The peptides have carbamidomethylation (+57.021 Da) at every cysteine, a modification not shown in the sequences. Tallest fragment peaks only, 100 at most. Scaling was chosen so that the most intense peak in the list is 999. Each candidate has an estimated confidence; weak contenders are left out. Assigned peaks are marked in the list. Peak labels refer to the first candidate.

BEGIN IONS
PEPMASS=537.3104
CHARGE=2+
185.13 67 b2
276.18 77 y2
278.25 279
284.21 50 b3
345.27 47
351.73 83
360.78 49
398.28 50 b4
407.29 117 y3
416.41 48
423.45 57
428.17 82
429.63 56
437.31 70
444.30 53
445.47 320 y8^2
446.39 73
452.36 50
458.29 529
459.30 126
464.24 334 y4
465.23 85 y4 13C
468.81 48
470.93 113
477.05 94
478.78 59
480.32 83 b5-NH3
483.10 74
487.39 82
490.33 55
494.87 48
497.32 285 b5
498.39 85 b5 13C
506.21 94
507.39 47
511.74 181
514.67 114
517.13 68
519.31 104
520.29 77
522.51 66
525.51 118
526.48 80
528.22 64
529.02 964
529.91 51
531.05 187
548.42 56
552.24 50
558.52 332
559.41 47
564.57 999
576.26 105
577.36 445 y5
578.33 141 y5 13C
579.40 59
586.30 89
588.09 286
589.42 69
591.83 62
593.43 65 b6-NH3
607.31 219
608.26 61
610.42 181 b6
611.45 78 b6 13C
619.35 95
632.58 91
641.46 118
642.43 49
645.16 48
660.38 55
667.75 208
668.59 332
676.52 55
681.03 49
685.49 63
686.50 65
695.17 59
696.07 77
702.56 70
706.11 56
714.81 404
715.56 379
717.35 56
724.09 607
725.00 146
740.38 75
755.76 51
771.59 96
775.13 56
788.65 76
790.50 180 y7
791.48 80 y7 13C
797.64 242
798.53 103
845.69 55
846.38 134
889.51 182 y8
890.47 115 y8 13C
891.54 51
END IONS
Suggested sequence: AIVNVIGMTR
Reliability: near certain, 99%
Modified residues: none
Theoretical neutral mass: 1072.6063 Da
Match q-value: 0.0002
Source protein: Uncharacterized protein (CHLRE_12g494100v5, A0A2K3D1T9)
Location: 1001-1010
Organism: Chlamydomonas reinhardtii
Measured neutral mass: 1072.606 Da
Residues whose order the peaks leave open: A1-I2, T9-R10

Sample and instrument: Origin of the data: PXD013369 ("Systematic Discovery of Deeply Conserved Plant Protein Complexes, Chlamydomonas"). The material is from Chlamydomonas reinhardtii. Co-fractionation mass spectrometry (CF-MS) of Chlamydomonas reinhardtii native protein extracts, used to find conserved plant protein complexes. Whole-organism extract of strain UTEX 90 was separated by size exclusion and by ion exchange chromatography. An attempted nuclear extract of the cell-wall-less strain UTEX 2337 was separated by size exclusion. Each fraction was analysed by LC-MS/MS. Sample details: run type: fraction series; strain: UTEX 2337 (cell wall-less); material: whole cells; extract: nuclear extract (CelLytic PN kit); method: size exclusion fractionation (BioSep-SEC-s4000), Orbitrap Fusion; fraction: 27. Protease used: trypsin. Fragment masses are of low resolution, good to about 0.5 m/z.